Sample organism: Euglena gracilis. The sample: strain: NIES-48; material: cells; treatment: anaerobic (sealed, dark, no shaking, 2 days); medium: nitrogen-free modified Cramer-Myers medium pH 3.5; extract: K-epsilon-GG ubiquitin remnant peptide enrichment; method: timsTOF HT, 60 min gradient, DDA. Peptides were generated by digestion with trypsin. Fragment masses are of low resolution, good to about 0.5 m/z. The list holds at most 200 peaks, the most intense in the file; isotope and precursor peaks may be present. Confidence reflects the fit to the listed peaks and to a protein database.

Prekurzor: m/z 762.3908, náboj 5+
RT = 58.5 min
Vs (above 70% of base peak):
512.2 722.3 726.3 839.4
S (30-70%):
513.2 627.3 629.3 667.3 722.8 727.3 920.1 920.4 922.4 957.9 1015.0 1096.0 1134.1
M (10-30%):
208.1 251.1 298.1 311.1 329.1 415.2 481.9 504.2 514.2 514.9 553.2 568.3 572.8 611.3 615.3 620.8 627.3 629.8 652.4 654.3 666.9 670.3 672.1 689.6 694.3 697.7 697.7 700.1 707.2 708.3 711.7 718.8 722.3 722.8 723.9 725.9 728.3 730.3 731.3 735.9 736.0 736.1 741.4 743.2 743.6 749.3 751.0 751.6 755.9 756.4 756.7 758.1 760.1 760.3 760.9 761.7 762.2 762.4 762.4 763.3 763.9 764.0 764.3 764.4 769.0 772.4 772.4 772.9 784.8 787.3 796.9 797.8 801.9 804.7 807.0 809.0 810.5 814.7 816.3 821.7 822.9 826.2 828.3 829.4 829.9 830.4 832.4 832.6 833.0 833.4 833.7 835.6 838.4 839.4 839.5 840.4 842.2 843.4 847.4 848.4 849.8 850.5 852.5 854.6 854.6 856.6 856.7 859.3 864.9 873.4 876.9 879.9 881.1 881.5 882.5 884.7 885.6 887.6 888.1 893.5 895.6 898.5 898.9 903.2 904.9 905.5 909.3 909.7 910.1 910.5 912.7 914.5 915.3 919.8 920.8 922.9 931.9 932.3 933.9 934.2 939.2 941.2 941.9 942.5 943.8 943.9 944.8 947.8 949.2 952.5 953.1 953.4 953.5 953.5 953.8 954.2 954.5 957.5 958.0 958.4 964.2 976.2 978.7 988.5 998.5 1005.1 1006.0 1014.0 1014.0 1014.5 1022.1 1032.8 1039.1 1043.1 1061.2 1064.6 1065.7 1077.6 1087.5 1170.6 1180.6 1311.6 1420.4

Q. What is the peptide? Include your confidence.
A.
- HC(cam)GGLRVLNSYWVNADAIYKYFEVILVDPMHK: 99%

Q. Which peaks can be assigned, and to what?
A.
- b2+, 298.1
- y3+, 415.2
- y4+, 512.2
- y5+, 627.3
- b11++, 629.3
- y6-H2O+, 708.3
- b12++, 722.3
- y6+, 726.3
- y6+ isotope, 727.3
- y7+, 839.4
- b8+, 893.5
- b23+++, 920.1
- b16++, 922.4
- y8+, 952.5
- b17++, 957.9
- b18++, 1014.0
- y19++, 1134.1
- y10+, 1180.6

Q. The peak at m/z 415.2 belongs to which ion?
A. The signal at m/z 415.2 is annotated y3+: the last 3 residues (MHK), charge 1+.